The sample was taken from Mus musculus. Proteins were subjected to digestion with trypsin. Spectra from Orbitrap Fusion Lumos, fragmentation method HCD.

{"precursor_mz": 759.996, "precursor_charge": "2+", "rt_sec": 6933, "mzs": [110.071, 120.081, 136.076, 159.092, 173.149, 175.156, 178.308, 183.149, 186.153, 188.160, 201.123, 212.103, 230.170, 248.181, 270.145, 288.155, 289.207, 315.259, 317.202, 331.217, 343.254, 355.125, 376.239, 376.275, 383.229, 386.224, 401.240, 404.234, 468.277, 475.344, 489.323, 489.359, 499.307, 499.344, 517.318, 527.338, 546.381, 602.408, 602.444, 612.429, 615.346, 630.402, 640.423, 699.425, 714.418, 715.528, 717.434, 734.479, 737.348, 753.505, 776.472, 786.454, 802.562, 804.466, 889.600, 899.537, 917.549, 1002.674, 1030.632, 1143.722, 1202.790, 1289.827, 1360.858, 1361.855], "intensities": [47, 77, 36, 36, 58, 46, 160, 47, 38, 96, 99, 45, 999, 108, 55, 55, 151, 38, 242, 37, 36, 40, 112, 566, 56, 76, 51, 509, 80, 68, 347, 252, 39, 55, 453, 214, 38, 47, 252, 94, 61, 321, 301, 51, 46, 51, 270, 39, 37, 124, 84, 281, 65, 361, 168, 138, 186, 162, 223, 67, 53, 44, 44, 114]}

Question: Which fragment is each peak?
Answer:
ion	m/z
int. SI	201.12
whole tag	230.17
int. ISS-H2O	270.15
int. ISS	288.16
a1	289.21
b1	317.20
a2	376.24
y1	376.28
b2-H2O	386.22
int. SIIS	401.24
b2	404.23
a3	489.32
y2	489.36
b3-H2O	499.31
b3	517.32
a4	602.41
y3	602.44
b4	630.40
b5-H2O	699.43
y4	715.53
b5	717.43
a6	776.47
b6-H2O	786.45
y5	802.56
b6	804.47
y6	889.60
b7-H2O	899.54
b7	917.55
y7	1002.67
b8	1030.63
b9	1143.72
y9	1202.79

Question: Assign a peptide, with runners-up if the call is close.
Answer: (tmt)-SSIISSILLK(tmt) [99%]

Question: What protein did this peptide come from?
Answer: Caspase-7 (Casp7, P97864), residues 29 to 38.

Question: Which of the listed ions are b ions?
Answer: b1, b2, b3, b4, b5, b6, b7, b8 and b9.